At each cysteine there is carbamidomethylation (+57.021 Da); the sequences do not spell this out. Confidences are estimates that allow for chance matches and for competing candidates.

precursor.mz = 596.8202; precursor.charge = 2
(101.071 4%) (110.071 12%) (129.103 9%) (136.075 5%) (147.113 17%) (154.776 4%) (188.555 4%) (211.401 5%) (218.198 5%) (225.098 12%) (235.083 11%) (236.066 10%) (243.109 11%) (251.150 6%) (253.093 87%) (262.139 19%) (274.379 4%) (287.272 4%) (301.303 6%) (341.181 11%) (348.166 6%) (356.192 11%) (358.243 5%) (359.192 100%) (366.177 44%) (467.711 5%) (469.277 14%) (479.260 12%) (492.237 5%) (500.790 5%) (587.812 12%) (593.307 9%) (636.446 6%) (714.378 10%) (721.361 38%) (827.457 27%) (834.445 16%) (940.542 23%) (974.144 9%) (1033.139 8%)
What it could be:
1) DHLINQIPDK (prob. 0.99)
Mods: none
Molecular formula: C52H85N15O17
Theoretical neutral mass: 1191.6248 Da
Cleavages seen: 8 of 9
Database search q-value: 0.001
Order not shown by the fragments: D1-H2
Explained peaks:
- 147.113: y1
- 262.139: y2
- 359.192: y3
- 714.378: y6
- 827.457: y7
- 940.542: y8
- 253.093: b2
- 366.177: b3
- 479.260: b4
- 593.307: b5
- 721.361: b6
- 834.445: b7
- 129.103: y1-H2O
- 341.181: y3-H2O
- 235.083: b2-H2O
- 348.166: b3-H2O
- 225.098: a2
- 587.812: parent-H2O^2
- 243.109: int. NQ
- 251.150: int. HL
- 356.192: int. INQ
- 469.277: int. LINQ
- 101.071: immonium Q
- 110.071: immonium H

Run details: Taxonomy: Apis mellifera. The sample: material: crude venom. Proteolysis: trypsin. The instrument was Q Exactive HF-X.